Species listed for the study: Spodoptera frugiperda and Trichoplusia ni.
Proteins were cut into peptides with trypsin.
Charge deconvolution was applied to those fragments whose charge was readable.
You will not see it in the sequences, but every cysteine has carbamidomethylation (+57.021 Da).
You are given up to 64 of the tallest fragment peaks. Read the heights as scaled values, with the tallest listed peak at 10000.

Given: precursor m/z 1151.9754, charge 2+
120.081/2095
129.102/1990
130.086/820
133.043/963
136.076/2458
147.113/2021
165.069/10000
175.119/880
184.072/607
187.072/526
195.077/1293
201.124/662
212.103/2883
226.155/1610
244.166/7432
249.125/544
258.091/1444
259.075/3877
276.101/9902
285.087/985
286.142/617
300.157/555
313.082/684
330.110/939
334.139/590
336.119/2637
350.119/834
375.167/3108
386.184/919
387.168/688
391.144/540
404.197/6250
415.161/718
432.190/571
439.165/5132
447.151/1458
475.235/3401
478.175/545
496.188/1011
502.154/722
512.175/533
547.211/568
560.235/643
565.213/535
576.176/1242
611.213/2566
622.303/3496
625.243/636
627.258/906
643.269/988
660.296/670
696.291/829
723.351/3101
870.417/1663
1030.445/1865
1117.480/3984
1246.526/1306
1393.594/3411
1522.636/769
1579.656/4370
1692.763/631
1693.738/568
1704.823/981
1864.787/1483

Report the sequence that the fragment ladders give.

Taking the precursor at m/z 1151.9754 with its charge of 2+, we get a neutral mass of 2301.936 Da.

y ions: C-terminus first, starting mass water plus a proton (19.018):
y1 147.113: +128.095 = K
y2 244.166: +97.053 = P
y3 404.197: +160.031 = C(+57.02)
y4 475.235: +71.038 = A
y5 622.303: +147.068 = F
y6 723.351: +101.048 = T
y7 870.417: +147.066 = F
y8 1030.445: +160.028 = C(+57.02)
y9 1117.480: +87.035 = S
y10 1246.526: +129.046 = E
y11 1393.594: +147.068 = F
y12 1522.636: +129.042 = E
y13 1579.656: +57.020 = G
y? 1864.787: +285.131 = a gap that could be E + R, or V + W
From the final y ion to the whole peptide (MH+): 438.16 = an unread stretch

b ions read from the N-terminal end; the starting point is a proton (1.007):
b2 276.101: +275.094 = a gap that could be M(+15.99) + Q
b3 439.165: +163.064 = Y
b4 496.188: +57.023 = G
b5 611.213: +115.025 = D

Given the precursor mass, the b ion at 611.213 and the y ion at 1579.656 break bonds that are 113.08 apart: L/I

Together the steps give (275.094 Da)YGDLGEFESCFTFACPK, with each open stretch written as its mass. Read L as L or I.

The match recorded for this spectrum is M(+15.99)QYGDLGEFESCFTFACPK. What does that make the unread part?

Gap 275.094 -> M(+15.99)Q (275.094)
The whole peptide comes to 2301.938 Da, against 2301.936 measured.

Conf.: 0.99
Identified fragments: 120.081 = immonium F | 129.102 = y1-18 | 130.086 = y1-17 | 133.043 = immonium C(cam) | 136.076 = immonium Y | 147.113 = y1 | 187.072 = int GE | 212.103 = b2-64 | 226.155 = y2-18 | 244.166 = y2 | 249.125 = int FT | 258.091 = b2-18 | 259.075 = b2-17 | 276.101 = b2 | 286.142 = int GDL | 300.157 = int LGE | 334.139 = int GEF | 336.119 = int YGD | 375.167 = b3-64 | 386.184 = y3-18 | 387.168 = y3-17 | 404.197 = y3 | 432.190 = b4-64 | 439.165 = b3 | 475.235 = y4 | 478.175 = b4-18 | 496.188 = b4 | 547.211 = b5-64 | 611.213 = b5 | 622.303 = y5 | 660.296 = b6-64 | 723.351 = y6 | 870.417 = y7 | 1030.445 = y8 | 1117.480 = y9 | 1246.526 = y10 | 1393.594 = y11 | 1522.636 = y12 | 1579.656 = y13 | 1864.787 = y16